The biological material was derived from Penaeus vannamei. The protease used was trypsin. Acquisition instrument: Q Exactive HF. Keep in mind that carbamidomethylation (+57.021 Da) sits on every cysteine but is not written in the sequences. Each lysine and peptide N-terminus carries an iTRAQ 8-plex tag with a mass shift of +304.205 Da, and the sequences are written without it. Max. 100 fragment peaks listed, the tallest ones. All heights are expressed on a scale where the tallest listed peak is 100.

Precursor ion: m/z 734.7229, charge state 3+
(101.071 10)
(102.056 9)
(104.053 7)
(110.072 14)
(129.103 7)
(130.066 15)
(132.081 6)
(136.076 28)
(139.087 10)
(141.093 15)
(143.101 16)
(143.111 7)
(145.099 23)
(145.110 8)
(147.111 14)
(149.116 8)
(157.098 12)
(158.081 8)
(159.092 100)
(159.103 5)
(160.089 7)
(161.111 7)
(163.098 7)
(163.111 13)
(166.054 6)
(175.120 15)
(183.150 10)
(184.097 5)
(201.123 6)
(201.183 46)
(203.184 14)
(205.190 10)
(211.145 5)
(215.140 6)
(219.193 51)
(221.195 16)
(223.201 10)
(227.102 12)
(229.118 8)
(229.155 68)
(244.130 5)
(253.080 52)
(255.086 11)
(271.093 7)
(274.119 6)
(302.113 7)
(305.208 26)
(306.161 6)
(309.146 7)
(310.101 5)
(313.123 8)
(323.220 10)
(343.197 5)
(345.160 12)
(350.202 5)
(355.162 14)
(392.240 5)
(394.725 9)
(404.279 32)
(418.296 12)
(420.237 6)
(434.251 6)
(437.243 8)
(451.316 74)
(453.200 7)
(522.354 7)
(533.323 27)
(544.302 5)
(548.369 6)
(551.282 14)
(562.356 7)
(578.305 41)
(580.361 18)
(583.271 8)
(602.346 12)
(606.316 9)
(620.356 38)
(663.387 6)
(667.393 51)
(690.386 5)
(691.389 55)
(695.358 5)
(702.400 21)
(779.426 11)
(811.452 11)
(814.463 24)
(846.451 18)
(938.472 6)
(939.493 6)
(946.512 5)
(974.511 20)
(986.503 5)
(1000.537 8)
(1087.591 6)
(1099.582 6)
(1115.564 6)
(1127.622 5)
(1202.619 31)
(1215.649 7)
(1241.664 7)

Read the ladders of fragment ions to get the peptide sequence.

Precursor neutral mass is 2201.147 Da (m/z 734.7229, charge state 3+).

y ions: C-terminus first, starting mass water plus a proton (19.018):
y1 451.316: +432.298 = K(+304.21)
y2 580.361: +129.045 = E
y3 667.393: +87.032 = S
y4 814.463: +147.070 = F
y5 1000.537: +186.074 = W
y6 1115.564: +115.027 = D
End of the y ladder to MH+: 1086.59 = an unread stretch

b series, N-terminal residue first, counted from a proton (1.007):
b1 404.279: +403.272 = V with the terminal +304.21
b2 533.323: +129.044 = E
b3 620.356: +87.033 = S
b5 846.451: +226.095 = a gap that may be E + P (this step gives no order)
b6 974.511: +128.060 = Q
b7 1087.591: +113.080 = L/I
b8 1202.619: +115.028 = D

Putting the steps together: VES{226.095}QLDWFSEK. This is not a full sequence. Read L as L or I.

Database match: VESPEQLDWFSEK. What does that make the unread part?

- PE: calculated 226.095, observed 226.095
The whole peptide comes to 2201.147 Da, against 2201.147 measured.

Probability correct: 99%
What each peak is: 101.071 Imm-Q; 102.056 Imm-E; 159.092 Imm-W; 355.162 int PEQ; 404.279 b1; 451.316 y1; 533.323 b2; 562.356 y2-H2O; 580.361 y2; 583.271 int PEQLD; 602.346 b3-H2O; 606.316 y7-NH3(2+); 620.356 b3; 667.393 y3; 814.463 y4; 846.451 b5; 946.512 a6; 974.511 b6; 1000.537 y5; 1087.591 b7; 1115.564 y6; 1202.619 b8